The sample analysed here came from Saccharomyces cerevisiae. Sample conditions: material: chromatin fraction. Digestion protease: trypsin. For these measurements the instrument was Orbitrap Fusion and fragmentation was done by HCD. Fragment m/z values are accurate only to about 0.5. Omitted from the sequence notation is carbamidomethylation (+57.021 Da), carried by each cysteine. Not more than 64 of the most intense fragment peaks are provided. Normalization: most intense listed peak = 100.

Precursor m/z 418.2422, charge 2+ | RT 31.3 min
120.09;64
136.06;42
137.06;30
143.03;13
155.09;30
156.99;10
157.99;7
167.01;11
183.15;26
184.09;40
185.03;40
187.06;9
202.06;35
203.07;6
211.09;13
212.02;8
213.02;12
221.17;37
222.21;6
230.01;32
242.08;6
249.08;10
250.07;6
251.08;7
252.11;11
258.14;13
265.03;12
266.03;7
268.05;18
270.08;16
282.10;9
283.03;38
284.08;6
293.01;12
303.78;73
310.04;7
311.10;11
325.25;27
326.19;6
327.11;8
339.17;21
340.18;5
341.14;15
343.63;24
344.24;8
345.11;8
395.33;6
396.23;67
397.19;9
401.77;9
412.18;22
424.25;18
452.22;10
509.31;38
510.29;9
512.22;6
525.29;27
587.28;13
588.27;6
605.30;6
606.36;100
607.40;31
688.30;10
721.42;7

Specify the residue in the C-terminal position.
K (lysine).

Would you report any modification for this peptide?
Yes, specifically a heavy SILAC label on K8.

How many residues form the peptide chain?
Number of residues: 8.

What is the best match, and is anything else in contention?
NDPIAGLK(+8.01), 99%

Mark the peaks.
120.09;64 unassigned
136.06;42 unassigned
137.06;30 unassigned
143.03;13 unassigned
155.09;30 y1
156.99;10 unassigned
157.99;7 unassigned
167.01;11 unassigned
183.15;26 unassigned
184.09;40 unassigned
185.03;40 unassigned
187.06;9 unassigned
202.06;35 a2
203.07;6 unassigned
211.09;13 unassigned
212.02;8 unassigned
213.02;12 b2-NH3
221.17;37 unassigned
222.21;6 unassigned
230.01;32 b2
242.08;6 unassigned
249.08;10 unassigned
250.07;6 unassigned
251.08;7 y2-NH3
252.11;11 unassigned
258.14;13 unassigned
265.03;12 unassigned
266.03;7 unassigned
268.05;18 y2
270.08;16 unassigned
282.10;9 unassigned
283.03;38 unassigned
284.08;6 unassigned
293.01;12 unassigned
303.78;73 y6^2+
310.04;7 b3-NH3
311.10;11 unassigned
325.25;27 y3
326.19;6 unassigned
327.11;8 b3
339.17;21 unassigned
340.18;5 unassigned
341.14;15 unassigned
343.63;24 unassigned
344.24;8 unassigned
345.11;8 unassigned
395.33;6 unassigned
396.23;67 y4
397.19;9 y4 iso1
401.77;9 unassigned
412.18;22 a4
424.25;18 unassigned
452.22;10 unassigned
509.31;38 y5
510.29;9 y5 iso1
512.22;6 unassigned
525.29;27 unassigned
587.28;13 unassigned
588.27;6 unassigned
605.30;6 unassigned
606.36;100 y6
607.40;31 y6 iso1
688.30;10 unassigned
721.42;7 y7

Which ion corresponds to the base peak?
m/z 606.36 is y6: the last 6 residues (PIAGLK), charge 1+.

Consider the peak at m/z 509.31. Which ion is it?
For m/z 509.31, the assignment is y5: the last 5 residues (IAGLK), charge 1+.

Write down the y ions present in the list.
y1, y2, y3, y4, y5, y6 and y7.

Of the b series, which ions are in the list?
b2 and b3.